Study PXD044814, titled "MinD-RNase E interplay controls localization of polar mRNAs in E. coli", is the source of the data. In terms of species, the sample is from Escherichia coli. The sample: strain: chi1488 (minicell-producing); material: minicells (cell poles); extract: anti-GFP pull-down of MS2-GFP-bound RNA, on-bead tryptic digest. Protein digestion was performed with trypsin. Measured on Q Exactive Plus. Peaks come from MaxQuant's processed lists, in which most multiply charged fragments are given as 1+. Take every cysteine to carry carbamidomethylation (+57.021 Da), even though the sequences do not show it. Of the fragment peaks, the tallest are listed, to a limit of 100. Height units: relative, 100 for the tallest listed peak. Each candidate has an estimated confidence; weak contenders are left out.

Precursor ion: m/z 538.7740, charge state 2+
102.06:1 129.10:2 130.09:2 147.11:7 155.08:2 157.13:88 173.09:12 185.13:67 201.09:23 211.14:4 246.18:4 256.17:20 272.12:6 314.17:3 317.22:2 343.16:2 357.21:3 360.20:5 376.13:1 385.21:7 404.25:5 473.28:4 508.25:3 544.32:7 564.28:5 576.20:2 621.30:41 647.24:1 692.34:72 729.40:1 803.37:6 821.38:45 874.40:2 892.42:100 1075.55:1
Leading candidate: ALAEAGCSAVK
Assignment confidence: firm, 99%
Mods: only the fixed ones | Molecular formula: C44H77N13O16S | Calculated mass: 1075.5332 Da | Intensity explained: 94% | Bonds covered: 9 of 10 | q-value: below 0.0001 | Protein: Inosine-5'-monophosphate dehydrogenase (guaB, P0ADG8) | Protein positions: 286-296 | Observed mass: 1075.533 Da | Stretches of unproven order: A1-L2
Labelled peaks:
| m/z | ion |
|---|---|
| 102.06 | Imm-E |
| 129.10 | y1-H2O |
| 130.09 | y1-NH3 |
| 147.11 | y1 |
| 157.13 | a2 |
| 173.09 | int AE-CO |
| 185.13 | b2 |
| 201.09 | int AE |
| 246.18 | y2 |
| 256.17 | b3 |
| 272.12 | int AEA |
| 314.17 | int LAE |
| 317.22 | y3 |
| 357.21 | a4 |
| 376.13 | int AGCS |
| 385.21 | b4 |
| 404.25 | y4 |
| 564.28 | y5 |
| 621.30 | y6 |
| 692.34 | y7 |
| 803.37 | y8-H2O |
| 821.38 | y8 |
| 892.42 | y9 |